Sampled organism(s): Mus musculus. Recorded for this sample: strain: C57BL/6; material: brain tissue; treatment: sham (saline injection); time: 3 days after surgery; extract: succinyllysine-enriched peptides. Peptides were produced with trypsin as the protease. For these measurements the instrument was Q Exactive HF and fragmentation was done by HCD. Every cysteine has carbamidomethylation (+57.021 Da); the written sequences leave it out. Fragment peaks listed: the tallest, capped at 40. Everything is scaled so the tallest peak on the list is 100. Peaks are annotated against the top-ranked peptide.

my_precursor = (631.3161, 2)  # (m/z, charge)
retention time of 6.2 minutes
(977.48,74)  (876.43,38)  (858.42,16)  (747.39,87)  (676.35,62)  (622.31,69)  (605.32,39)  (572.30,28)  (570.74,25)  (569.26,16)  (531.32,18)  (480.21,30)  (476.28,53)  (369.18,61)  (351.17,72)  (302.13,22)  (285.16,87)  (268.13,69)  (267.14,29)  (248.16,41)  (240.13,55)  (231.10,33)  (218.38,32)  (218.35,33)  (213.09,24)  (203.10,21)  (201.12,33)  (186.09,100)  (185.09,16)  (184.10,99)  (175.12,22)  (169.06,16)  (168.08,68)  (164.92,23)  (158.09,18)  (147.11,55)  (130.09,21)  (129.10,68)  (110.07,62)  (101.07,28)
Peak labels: 147.11 = y1; 248.16 = y2; 476.28 = y3; 605.32 = y4; 676.35 = y5; 747.39 = y6; 876.43 = y7; 977.48 = y8; 186.09 = b2; 285.16 = b3; 129.10 = y1-H2O; 130.09 = y1-NH3; 858.42 = y7-H2O; 168.08 = b2-H2O; 169.06 = b2-NH3; 267.14 = b3-H2O; 268.13 = b3-NH3; 369.18 = b4-NH3; 569.26 = b6-NH3; 101.07 = a1; 158.09 = a2; 622.31 = precursor-H2O²⁺; 201.12 = int VT; 203.10 = int TE-CO; 213.09 = int TE-H2O; 231.10 = int TE; 302.13 = int TEA
Rank 1: QGVTEAAEK(+100.02)TK (0.99)
Modifications: succinylation on K9 | Formula: C52H88N14O22 | Calculated mass: 1260.6198 Da | Mass error: -1.7 ppm | Intensity explained: 71% | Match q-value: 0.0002 | Precursor neutral mass: 1260.618 Da